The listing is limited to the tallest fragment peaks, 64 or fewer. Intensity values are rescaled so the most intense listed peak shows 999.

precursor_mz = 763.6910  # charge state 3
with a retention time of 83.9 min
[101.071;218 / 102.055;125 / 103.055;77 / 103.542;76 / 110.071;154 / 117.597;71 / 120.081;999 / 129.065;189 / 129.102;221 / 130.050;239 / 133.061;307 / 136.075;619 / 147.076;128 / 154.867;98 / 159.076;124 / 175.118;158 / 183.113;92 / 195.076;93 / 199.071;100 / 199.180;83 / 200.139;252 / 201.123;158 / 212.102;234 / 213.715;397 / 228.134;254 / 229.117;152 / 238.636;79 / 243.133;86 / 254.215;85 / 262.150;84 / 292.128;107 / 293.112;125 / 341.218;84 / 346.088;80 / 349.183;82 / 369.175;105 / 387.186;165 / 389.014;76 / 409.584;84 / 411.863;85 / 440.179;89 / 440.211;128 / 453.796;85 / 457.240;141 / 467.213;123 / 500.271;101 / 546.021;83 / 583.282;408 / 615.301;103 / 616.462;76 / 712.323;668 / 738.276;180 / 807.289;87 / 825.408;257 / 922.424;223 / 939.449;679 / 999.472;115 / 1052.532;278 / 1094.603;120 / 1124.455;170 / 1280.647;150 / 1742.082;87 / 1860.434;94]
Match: SSM[Oxidation]GMDISAIDLINIESFSSR
Confidence: low, 55%
Close rivals: SSMGM[Oxidation]DISAIDLINIESFSSR (low, 45%)
Protein match: Nucleolar protein 56 (Nop56, Q9D6Z1)
Protein positions: 250-270
Organism: Mus musculus
Fragment matches for the first candidate: 175.12 (y1) | 262.15 (y2) | 349.18 (y3) | 583.28 (y5) | 712.32 (y6) | 825.41 (y7) | 939.45 (y8) | 1052.53 (y9) | 1280.65 (y11) | 738.28 (b7) | 1124.46 (b11) | 922.42 (y8-NH3) | 147.08 (a2) | 341.22 (int. LIN) | 387.19 (int. DISA) | 102.06 (E immonium) | 120.08 (F immonium)

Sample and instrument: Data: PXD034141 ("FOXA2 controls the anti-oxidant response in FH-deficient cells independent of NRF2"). The specimen is from Mus musculus. Experimental condition: strain: Fh1fl/fl cell line; material: cells; genotype: wild type (Fh1 floxed); time: 48 hours culture; extract: RIME immunoprecipitation, on-bead tryptic digest. Protease: trypsin. Instrument: Q Exactive HF (fragmentation by HCD).